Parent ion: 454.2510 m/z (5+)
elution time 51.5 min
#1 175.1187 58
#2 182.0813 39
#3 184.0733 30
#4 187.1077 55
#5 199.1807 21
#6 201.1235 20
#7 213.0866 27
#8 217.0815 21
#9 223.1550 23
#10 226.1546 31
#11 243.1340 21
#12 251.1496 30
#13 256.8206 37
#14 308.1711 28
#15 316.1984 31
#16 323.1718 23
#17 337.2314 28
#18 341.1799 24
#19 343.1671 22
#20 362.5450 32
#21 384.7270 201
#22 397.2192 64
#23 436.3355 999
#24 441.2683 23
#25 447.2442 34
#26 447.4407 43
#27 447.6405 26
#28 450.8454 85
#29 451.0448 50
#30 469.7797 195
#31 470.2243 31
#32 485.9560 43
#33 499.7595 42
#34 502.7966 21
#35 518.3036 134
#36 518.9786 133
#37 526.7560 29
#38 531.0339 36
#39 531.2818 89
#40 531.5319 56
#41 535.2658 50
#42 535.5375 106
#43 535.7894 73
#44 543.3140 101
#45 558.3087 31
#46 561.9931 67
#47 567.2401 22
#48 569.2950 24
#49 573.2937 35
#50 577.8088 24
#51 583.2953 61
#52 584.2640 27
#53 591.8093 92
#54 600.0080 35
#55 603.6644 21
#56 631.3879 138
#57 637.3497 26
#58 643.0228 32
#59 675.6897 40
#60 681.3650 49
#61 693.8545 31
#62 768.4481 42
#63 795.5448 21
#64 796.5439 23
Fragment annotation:
  175.1187 y1 +R
  518.3036 y4 +SQK
  631.3879 y5 +L
  316.1984 y5^2
  768.4481 y6 +H
  384.7270 y6^2
  256.8206 y6^3
  441.2683 y7^2 +L
  469.7797 y8^2 +G
  543.3140 y9^2 +F
  362.5450 y9^3
  485.9560 y12^3 +RTL
  518.9786 y13^3 +V
  561.9931 y14^3 +E
  600.0080 y15^3 +N
  643.0228 y16^3 +E
  681.3650 y17^3 +D
  226.1546 b2 +KP
  341.1799 b3 +D
  470.2243 b4 +E
  584.2640 b5 +N
  535.2658 b9^2
  591.8093 b10^2 +L
  693.8545 b12^2 +FG
  323.1718 b3-H2O
  567.2401 b5-NH3
  526.7560 b9-NH3^2
  583.2953 b10-NH3^2
  450.8454 prec-NH3^5
  201.1235 int LS
  213.0866 int PD
  223.1550 int LH-CO
  251.1496 int LH
  308.1711 int GLH
  451.0448 prec-NH3^5 isotope
Peptide candidates: {"KPDENEVRTLFGLHLSQKR": "very strong"}
Formula: C99H163N31O30; Monoisotopic mass: 2266.2182 Da; Matched intensity: 50%; Protein: Bifunctional purine biosynthesis protein ATIC (ATIC, P31939); Neutral mass: 2266.219 Da; Stretches of unproven order: K1-P2, R8-T9, S16-K18

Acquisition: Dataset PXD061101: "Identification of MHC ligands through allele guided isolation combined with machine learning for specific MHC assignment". The sample derives from Homo sapiens. The sample: strain: LP-1; material: cell line MHC class I immunopeptides; extract: sequential acetonitrile elution (mix). The peptides were measured without protease digestion. Fragmentation by HCD; spectra measured on Q Exactive.